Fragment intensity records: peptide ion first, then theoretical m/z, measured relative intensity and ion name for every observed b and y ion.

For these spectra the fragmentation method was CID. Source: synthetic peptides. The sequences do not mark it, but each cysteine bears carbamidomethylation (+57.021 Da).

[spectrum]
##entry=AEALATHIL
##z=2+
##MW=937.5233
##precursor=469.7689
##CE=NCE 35
# mass	height	Ion
554.330	100	y5+
738.451	98	y7+
201.087	54	b2+
404.222	54	b8++
385.208	50	b4+
483.293	48	y4+
667.414	47	y6+
456.245	45	b5+
807.436	41	b8+
272.124	39	b3+
694.352	26	b7+
382.245	24	y3+
347.680	16	b7++
557.293	14	b6+
245.186	13	y2+
369.729	9	y7++
434.250	9	y8++
334.211	4	y6++
242.150	3	y4++

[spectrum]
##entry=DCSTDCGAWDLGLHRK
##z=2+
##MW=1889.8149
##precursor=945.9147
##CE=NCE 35
# mass	height	Ion
888.401	100	y15++
723.462	87	y6+
656.833	37	y11++
1312.658	29	y11+
838.489	26	y7+
872.862	25	b15++
1024.569	24	y8+
610.378	19	y5+
867.261	18	b8+
1168.367	18	b10+
808.386	16	y14++
1152.627	15	y10+
440.273	10	y3+
764.870	10	y13++
1053.340	9	b9+
714.346	7	y12++
739.202	7	b6+
1095.606	7	y9+
1588.615	7	b14+
553.357	6	y4+
579.172	6	b5+
796.224	6	b7+
1281.451	6	b11+
1427.685	6	y12+
464.145	4	b4+
794.811	4	b14++
1451.557	4	b13+
303.214	3	y2+
1528.733	3	y13+
1615.765	3	y14+
576.817	1	y10++

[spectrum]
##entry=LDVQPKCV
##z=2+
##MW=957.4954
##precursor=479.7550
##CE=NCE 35
# mass	height	Ion
421.215	100	b7++
423.213	38	y7++
503.265	25	y4+
456.245	20	b4+
841.424	8	b7+
365.699	6	y6++
730.392	6	y6+
229.118	5	b2+
631.323	4	y5+
681.393	4	b6+
278.117	3	y2+
328.187	3	b3+
406.212	3	y3+
316.165	1	y5++
341.200	1	b6++
845.419	1	y7+